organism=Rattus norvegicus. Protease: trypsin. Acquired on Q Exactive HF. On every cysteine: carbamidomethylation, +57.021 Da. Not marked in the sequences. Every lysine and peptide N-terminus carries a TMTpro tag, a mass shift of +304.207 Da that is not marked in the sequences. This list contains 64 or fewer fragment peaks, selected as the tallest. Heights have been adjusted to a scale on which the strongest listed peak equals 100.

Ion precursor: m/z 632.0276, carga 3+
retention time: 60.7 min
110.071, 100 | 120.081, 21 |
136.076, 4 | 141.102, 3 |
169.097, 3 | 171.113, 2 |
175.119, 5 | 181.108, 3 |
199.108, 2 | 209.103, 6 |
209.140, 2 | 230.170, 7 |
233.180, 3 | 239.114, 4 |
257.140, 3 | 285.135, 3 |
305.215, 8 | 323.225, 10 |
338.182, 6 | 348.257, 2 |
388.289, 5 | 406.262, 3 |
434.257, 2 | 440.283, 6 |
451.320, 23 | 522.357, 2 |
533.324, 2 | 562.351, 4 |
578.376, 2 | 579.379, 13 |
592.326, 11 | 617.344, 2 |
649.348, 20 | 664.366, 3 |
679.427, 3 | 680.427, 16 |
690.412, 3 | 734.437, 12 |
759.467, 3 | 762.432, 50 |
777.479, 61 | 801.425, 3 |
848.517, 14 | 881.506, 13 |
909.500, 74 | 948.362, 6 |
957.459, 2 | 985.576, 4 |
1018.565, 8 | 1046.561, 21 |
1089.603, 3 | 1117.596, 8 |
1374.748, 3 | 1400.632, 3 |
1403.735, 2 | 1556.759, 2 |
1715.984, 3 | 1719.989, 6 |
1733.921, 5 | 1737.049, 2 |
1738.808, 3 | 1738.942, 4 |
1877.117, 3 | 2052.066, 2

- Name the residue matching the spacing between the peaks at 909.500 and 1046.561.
  The gap amounts to 137.061; the matching residue is histidine (H) at residue mass 137.059.

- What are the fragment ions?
  451.320 -> y1 | 579.379 -> y2 | 680.427 -> y3 | 777.479 -> y4 | 848.517 -> y5 | 985.576 -> y6 | 406.262 -> b1 | 592.326 -> b3 | 649.348 -> b4 | 762.432 -> b5 | 909.500 -> b6 | 1046.561 -> b7 | 1117.596 -> b8 | 562.351 -> y2-NH3 | 759.467 -> y4-H2O | 734.437 -> a5 | 881.506 -> a6 | 1018.565 -> a7 | 1089.603 -> a8 | 141.102 -> internal AP-CO | 169.097 -> internal AP | 171.113 -> internal GL | 181.108 -> internal HA-CO | 199.108 -> internal PT | 209.103 -> internal HA | 257.140 -> internal FH-CO | 285.135 -> internal FH | 110.071 -> imm(H) | 120.081 -> imm(F) | 305.215 -> intact tag

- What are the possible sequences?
  TADGLFHAPTQK - 99%

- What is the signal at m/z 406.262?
  Ion: b1. m/z: 406.262. Corresponds to the first residue (T), charge 1+.

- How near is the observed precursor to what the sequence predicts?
  By calculation the m/z is 632.0275, which means an error of +0.2 ppm.

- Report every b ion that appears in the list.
  b1, b3, b4, b5, b6, b7 and b8.